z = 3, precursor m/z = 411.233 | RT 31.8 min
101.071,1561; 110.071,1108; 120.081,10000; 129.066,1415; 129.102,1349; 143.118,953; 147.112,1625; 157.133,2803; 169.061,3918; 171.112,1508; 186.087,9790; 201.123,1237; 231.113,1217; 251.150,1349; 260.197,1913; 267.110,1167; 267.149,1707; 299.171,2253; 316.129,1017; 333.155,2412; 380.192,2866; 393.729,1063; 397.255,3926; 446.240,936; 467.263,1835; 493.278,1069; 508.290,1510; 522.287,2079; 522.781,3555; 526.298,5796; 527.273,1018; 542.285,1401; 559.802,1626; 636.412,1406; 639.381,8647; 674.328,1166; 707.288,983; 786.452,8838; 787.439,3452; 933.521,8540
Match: IGQFFLEHLK
How sure: 0.99
PTMs: none; Molecular formula: C60H90N14O14; Share of listed intensity explained: 80%; Cleavages seen: 9 of 9; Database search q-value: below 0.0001; From protein: Peptidase S15 (Amuc_1801, B2UN08); Protein positions: 350-359; Protein's organism: Akkermansia muciniphila
Peak labels:
  101.071 Q immonium
  110.071 H immonium
  120.081 F immonium
  129.102 y1-18
  143.118 a2
  147.112 y1
  171.112 b2
  186.087 int(GQ)
  251.150 int(HL)
  260.197 y2
  267.110 int(EH)
  299.171 b3
  333.155 int(GQF)
  380.192 int(LEH)
  393.729 y6^2+
  397.255 y3
  446.240 b4
  467.263 y7^2+
  493.278 int(LEHL)
  508.290 y4-18
  522.287 y8-18^2+
  522.781 y8-17^2+
  526.298 y4
  559.802 y9^2+
  639.381 y5
  786.452 y6
  933.521 y7

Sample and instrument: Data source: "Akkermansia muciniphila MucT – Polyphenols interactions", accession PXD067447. In terms of species, the sample is from Akkermansia muciniphila ATCC BAA-835. Proteolysis: trypsin. Tandem mass spectra were obtained on Orbitrap Exploris 480 by means of HCD fragmentation.